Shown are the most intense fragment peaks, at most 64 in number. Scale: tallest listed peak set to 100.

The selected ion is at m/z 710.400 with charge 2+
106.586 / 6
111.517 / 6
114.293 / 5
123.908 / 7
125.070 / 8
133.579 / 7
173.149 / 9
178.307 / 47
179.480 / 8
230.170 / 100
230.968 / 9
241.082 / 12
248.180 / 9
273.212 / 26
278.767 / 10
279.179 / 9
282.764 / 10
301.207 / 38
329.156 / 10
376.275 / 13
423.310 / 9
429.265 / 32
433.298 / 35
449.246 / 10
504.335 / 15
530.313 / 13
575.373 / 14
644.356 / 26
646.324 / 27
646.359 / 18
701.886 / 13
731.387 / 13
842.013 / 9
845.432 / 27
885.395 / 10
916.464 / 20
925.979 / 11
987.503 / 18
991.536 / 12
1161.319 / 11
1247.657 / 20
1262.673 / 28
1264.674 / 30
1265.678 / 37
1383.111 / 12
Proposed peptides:
#1 [TMT6plex]-AQTNSNAAGK[TMT6plex]	0.99
Molecular formula: C53[13C]8H104N16[15N]2O20; Monoisotopic mass: 1418.7883 Da; Explained intensity: 51%; Cleavages seen: 9 of 9; Organism: Mus musculus; Peptide ends: one end was not made by the enzyme
Marked peaks: tag ion at 230.170 | a1 at 273.212 | b1 at 301.207 | y1 at 376.275 | b2 at 429.265 | y2 at 433.298 | y3 at 504.335 | b3 at 530.313 | y4 at 575.373 | b4 at 644.356 | precursor-NH3 2+ at 701.886 | b5 at 731.387 | b6 at 845.432 | b7 at 916.464 | b8 at 987.503 | y8 at 991.536

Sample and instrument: Sample origin: Mus musculus. Sample details: material: jejunal tissue. Enzymatic digestion was performed using trypsin. Tandem mass spectra were obtained on Orbitrap Fusion Lumos by means of HCD fragmentation.